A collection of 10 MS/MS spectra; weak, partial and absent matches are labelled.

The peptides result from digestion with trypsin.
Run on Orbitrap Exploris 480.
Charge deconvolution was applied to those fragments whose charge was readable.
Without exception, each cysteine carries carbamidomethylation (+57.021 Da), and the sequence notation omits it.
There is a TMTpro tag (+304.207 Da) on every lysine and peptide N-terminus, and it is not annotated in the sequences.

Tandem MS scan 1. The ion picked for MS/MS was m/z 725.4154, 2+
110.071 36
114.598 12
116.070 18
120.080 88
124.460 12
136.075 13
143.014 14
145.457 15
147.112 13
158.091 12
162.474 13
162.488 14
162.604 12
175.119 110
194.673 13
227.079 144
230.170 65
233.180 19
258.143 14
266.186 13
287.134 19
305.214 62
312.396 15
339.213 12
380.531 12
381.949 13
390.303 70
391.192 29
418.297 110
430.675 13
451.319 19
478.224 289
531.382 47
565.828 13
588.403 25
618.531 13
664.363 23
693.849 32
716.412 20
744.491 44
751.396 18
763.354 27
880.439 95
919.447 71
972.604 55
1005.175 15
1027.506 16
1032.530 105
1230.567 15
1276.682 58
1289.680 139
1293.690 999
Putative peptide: IIGVGLDSSER, probability 98%
Calculated monoisotopic mass: 1448.8159 Da
Precursor mass error: +0.2 ppm
Precursor neutral mass: 1448.816 Da
Order taken from the database: L6-D7, S9-E10
Labelled peaks:
y1-NH3	158.091
y1	175.119
y2-NH3	287.134
tag ion	305.214
a1	390.303
y3	391.192
b1	418.297
y4	478.224
b2	531.382
b3	588.403
precursor-H2O++	716.412
b5	744.491
y7	763.354
y9	919.447
b7	972.604
y10	1032.530

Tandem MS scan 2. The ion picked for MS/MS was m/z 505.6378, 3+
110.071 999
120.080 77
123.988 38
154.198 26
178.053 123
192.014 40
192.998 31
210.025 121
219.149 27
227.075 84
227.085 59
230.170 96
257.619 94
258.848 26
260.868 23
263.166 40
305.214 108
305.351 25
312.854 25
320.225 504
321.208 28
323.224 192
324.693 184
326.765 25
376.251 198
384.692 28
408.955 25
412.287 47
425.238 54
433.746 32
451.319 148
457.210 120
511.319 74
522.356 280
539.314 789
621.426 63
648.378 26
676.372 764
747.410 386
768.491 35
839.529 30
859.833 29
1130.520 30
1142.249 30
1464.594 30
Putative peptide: AYHAFVAK, probability 99%
Calculated monoisotopic mass: 1513.8902 Da
Precursor mass error: +0.9 ppm
Precursor neutral mass: 1513.892 Da
Order taken from the database: none
Labelled peaks:
imm(H)	110.071
imm(F)	120.080
tag ion	305.214
b1	376.251
y1	451.319
a2	511.319
y2	522.356
b2	539.314
y3	621.426
a3	648.378
b3	676.372
b4	747.410
y4	768.491
y5	839.529

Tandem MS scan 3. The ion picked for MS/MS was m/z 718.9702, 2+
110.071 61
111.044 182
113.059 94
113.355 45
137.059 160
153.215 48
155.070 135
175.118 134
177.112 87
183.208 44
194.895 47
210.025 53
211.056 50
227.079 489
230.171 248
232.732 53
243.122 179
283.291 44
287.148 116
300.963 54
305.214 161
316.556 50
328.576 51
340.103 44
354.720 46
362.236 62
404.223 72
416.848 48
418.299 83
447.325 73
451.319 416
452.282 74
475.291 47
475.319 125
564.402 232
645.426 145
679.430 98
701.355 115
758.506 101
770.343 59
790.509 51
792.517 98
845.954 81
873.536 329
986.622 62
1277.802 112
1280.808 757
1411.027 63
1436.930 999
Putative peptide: GLGLLDIK, probability 85%; or anything else, probability 15%
Calculated monoisotopic mass: 1435.9259 Da
Precursor mass error: -0.1 ppm
Precursor neutral mass: 1435.926 Da
Order taken from the database: G3-L4
Labelled peaks:
tag ion	305.214
b1	362.236
a2	447.325
y1	451.319
b2	475.319
y2	564.402
b4	645.426
y3	679.430
b5	758.506
y4	792.517
b6	873.536
b7	986.622
precursor	1436.930

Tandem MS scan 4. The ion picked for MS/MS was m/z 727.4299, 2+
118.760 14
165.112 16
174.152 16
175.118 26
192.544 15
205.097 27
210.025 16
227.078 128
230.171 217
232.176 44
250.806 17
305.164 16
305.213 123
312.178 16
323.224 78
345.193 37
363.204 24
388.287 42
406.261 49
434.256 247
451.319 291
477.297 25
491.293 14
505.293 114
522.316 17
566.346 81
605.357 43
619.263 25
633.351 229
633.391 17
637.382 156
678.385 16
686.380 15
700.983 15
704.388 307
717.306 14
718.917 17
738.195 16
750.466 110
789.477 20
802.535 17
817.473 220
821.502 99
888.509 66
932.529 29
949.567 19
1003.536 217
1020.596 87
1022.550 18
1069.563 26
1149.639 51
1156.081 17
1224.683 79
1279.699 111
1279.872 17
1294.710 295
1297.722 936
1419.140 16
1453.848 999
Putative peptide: EAQALADK, probability 99%
Calculated monoisotopic mass: 1452.8433 Da
Precursor mass error: +1.3 ppm
Precursor neutral mass: 1452.845 Da
Order taken from the database: none
Labelled peaks:
tag ion	305.213
a1	406.261
b1	434.256
y1	451.319
a2	477.297
b2	505.293
y2	566.346
a3	605.357
b3	633.351
y3	637.382
b4-H2O	686.380
b4	704.388
precursor-NH3++	718.917
y4	750.466
a5	789.477
b5	817.473
y5	821.502
b6	888.509
y6-NH3	932.529
y6	949.567
b7	1003.536
y7	1020.596
precursor	1453.848

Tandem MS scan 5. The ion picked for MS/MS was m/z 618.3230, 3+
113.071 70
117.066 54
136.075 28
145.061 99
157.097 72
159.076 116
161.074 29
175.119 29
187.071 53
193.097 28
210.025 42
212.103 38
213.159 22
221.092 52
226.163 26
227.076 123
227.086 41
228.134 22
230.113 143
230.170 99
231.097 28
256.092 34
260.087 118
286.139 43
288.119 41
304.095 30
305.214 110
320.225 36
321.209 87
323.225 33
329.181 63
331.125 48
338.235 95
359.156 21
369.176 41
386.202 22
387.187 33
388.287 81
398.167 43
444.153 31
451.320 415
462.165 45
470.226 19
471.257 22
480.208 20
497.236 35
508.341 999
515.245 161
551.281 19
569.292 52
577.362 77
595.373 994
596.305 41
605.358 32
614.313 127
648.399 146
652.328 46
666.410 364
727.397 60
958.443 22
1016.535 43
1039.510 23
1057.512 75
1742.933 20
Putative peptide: M[Oxidation]GCFNVTGASGK, probability 35%; or anything else, probability 65%
Precursor neutral mass: 1851.947 Da
Labelled peaks:
int. SG-CO	117.066
int. SG	145.061
int. TG	159.076
int. TGA-H2O	212.103
y1++	226.163
int. TGA	230.113
tag ion	305.214
int. VTGA	329.181
y1	451.320
y2	508.341
y3-H2O	577.362
y3	595.373
y4-H2O	648.399
y4	666.410

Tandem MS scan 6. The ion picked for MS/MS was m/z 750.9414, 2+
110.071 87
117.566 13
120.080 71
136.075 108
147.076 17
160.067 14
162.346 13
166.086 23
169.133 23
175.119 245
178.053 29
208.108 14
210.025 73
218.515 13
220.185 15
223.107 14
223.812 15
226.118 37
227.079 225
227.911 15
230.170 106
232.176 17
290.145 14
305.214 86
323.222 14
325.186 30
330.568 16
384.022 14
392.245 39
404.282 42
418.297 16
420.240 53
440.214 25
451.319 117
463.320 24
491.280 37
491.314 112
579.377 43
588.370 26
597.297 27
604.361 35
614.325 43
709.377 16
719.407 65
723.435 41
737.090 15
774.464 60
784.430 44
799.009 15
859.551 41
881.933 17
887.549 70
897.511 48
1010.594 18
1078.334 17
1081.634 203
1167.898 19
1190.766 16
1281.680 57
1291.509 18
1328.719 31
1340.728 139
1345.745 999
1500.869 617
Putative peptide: DALLGLPVQDR, probability 95%
Calculated monoisotopic mass: 1499.8632 Da
Precursor mass error: +3.3 ppm
Precursor neutral mass: 1499.868 Da
Order taken from the database: P7-Q9
Labelled peaks:
y1	175.119
y2	290.145
tag ion	305.214
int. PVQ	325.186
a1	392.245
b1	420.240
int. PVQD	440.214
b2	491.280
y5-NH3	597.297
b3	604.361
y5	614.325
b5	774.464
y7	784.430
a6	859.551
b6	887.549
y8	897.511
y9	1010.594
y10	1081.634
precursor	1500.869

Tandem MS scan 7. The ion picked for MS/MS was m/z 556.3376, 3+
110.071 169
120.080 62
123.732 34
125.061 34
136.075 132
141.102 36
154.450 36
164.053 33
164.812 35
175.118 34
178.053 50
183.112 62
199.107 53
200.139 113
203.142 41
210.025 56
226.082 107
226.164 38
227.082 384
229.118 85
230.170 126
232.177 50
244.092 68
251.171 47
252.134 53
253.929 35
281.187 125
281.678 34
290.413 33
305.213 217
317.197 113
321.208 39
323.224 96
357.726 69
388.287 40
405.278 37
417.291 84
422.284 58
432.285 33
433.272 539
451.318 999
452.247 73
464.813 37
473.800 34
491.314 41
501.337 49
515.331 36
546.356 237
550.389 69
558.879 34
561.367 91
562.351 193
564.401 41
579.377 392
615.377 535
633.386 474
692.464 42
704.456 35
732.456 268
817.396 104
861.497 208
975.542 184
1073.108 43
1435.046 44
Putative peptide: QISVENIQK, probability 98%
Calculated monoisotopic mass: 1665.9911 Da
Precursor mass error: -0.1 ppm
Precursor neutral mass: 1665.991 Da
Order taken from the database: none
Labelled peaks:
int. EN-H2O	226.082
y1++	226.164
int. VE	229.118
int. EN	244.092
y2-NH3++	281.678
tag ion	305.213
a1	405.278
b1	433.272
y1	451.318
b2	546.356
y2-H2O	561.367
y2-NH3	562.351
y2	579.377
b3-H2O	615.377
b3	633.386
y3	692.464
a4	704.456
b4	732.456
b5	861.497
b6	975.542

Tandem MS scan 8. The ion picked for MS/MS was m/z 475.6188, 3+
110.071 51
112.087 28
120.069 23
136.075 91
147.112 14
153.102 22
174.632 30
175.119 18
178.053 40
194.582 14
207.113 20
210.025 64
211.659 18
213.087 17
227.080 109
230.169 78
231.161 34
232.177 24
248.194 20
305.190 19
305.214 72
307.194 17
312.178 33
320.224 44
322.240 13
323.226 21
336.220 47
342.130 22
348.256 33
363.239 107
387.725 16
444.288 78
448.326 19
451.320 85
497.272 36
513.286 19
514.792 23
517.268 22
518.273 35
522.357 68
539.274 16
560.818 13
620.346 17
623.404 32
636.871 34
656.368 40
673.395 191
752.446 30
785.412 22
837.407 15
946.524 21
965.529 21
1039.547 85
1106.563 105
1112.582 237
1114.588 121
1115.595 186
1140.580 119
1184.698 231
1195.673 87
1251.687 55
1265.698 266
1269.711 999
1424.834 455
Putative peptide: RPDETAK, probability 85%; or anything else, probability 15%
Calculated monoisotopic mass: 1423.8280 Da
Precursor mass error: +4.6 ppm
Precursor neutral mass: 1423.835 Da
Order taken from the database: P2-D3
Labelled peaks:
imm(R-NH3)	112.087
b1++	231.161
tag ion	305.214
y1	451.320
y2	522.357
y3	623.404
b3-NH3	656.368
b3	673.395
y4	752.446
b4-NH3	785.412
y6-H2O	946.524
precursor	1424.834

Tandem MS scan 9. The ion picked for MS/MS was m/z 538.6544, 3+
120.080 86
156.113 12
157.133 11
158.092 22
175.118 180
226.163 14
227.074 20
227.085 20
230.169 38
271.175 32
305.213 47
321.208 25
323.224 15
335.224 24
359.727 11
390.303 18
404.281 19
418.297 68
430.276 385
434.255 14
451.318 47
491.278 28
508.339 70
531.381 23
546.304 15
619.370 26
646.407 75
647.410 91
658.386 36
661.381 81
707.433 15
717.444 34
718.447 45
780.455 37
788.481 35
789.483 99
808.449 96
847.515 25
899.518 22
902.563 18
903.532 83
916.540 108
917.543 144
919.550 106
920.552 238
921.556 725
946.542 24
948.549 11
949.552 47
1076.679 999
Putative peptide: ELGGFVAQGK, probability 80%; or anything else, probability 20%
Precursor neutral mass: 1612.941 Da
Labelled peaks:
imm(F)	120.080
y1++	226.163
tag ion	305.213
b1	434.255
y1	451.318
y2	508.339
y3-NH3	619.370
b4	661.381
y4	707.433
a5	780.455
y5-NH3	789.483
b5	808.449

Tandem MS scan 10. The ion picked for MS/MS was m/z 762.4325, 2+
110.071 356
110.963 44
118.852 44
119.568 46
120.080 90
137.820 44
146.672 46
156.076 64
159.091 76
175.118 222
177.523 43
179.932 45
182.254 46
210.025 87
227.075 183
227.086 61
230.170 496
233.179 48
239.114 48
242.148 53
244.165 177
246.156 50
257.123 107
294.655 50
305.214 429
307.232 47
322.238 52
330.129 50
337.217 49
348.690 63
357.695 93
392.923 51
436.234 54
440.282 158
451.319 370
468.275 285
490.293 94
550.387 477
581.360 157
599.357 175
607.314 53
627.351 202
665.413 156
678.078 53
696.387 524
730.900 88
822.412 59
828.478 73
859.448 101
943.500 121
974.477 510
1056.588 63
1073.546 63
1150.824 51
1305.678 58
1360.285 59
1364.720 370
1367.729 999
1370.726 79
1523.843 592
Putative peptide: YLDYDVK, probability 95%
Calculated monoisotopic mass: 1522.8528 Da
Precursor mass error: -1.6 ppm
Precursor neutral mass: 1522.850 Da
Order taken from the database: none
Labelled peaks:
tag ion	305.214
a1	440.282
y1	451.319
b1	468.275
y2	550.387
b2	581.360
y3	665.413
b3	696.387
y4	828.478
b4	859.448
y5	943.500
b5	974.477
y6	1056.588
b6	1073.546